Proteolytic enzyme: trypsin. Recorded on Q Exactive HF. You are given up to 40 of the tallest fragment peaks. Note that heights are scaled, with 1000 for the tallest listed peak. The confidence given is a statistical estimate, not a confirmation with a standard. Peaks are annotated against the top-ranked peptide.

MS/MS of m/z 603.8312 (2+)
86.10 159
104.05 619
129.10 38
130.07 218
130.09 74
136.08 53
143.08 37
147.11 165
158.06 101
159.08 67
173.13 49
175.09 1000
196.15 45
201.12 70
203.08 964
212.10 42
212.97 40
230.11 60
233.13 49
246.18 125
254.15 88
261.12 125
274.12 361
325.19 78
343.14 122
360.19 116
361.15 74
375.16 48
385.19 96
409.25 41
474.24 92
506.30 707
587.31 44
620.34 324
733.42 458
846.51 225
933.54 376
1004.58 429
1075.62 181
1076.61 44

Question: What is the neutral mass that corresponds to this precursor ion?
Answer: 1205.648 Da, from (m/z − 1.00728) × 2.

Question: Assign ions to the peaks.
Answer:
- immonium L/I, 86.10
- immonium M, 104.05
- y1-H2O, 129.10
- y1-NH3, 130.09
- immonium Y, 136.08
- int. AA, 143.08
- y1, 147.11
- int. AS, 159.08
- int. SL-CO, 173.13
- a2, 175.09
- int. SL, 201.12
- b2, 203.08
- int. NP, 212.10
- int. AAS, 230.11
- int. PY-CO, 233.13
- y2, 246.18
- int. PY, 261.12
- b3, 274.12
- int. LNP, 325.19
- b4-H2O, 343.14
- int. PYV, 360.19
- b4, 361.15
- int. NPY, 375.16
- y3, 409.25
- b5, 474.24
- y4, 506.30
- y5, 620.34
- y6, 733.42
- y7, 846.51
- y8, 933.54
- y9, 1004.58
- y10, 1075.62

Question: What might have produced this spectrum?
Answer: MAASLLNPYVK (99%)

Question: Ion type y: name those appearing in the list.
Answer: y1, y2, y3, y4, y5, y6, y7, y8, y9 and y10.

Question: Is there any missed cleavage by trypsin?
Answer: There are none.